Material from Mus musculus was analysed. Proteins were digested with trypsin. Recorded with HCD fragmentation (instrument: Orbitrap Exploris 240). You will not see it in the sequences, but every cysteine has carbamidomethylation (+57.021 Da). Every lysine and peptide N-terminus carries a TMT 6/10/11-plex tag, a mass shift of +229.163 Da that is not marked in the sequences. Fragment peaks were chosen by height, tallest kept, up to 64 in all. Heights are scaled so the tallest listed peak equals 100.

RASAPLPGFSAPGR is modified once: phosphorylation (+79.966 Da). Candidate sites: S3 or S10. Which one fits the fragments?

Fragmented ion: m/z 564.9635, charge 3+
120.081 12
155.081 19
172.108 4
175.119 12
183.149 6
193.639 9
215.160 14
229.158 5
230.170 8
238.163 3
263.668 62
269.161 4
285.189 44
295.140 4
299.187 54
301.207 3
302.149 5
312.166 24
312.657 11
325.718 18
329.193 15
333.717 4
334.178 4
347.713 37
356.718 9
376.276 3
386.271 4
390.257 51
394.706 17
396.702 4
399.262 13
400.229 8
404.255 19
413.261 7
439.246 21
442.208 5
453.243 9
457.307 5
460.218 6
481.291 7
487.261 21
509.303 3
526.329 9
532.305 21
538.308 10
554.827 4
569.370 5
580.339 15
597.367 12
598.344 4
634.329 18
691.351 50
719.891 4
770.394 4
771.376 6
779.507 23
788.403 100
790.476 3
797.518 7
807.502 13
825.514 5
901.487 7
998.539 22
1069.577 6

The site is S3: RAS[+79.9663]APLPGFSAPGR. It is S3, and not S10, that fits y7 at 691.351, y8 at 788.403 and y10 at 998.539.

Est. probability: 0.99
Marked peaks: 120.081 is imm(F) | 155.081 is PG internal | 175.119 is y1 | 193.639 is b1++ | 229.158 is b2++ | 230.170 is intact tag | 263.668 is b3-H3PO4++ | 299.187 is b4-H3PO4++ | 302.149 is PGF internal | 312.166 is y3-NH3 | 312.657 is b3++ | 329.193 is y3 | 347.713 is b5-H3PO4++ | 386.271 is b1 | 394.706 is y8++ | 396.702 is b5++ | 400.229 is y4 | 404.255 is b6-H3PO4++ | 453.243 is b6++ | 457.307 is b2 | 460.218 is PGFSA internal | 481.291 is b8-H3PO4++ | 487.261 is y5 | 526.329 is b3-H3PO4 | 532.305 is parent-H3PO4+++ | 554.827 is b9-H3PO4++ | 597.367 is b4-H3PO4 | 598.344 is b10-H3PO4++ | 634.329 is y6 | 691.351 is y7 | 770.394 is y8-H2O | 771.376 is y8-NH3 | 788.403 is y8 | 807.502 is b6-H3PO4 | 901.487 is y9 | 998.539 is y10 | 1069.577 is y11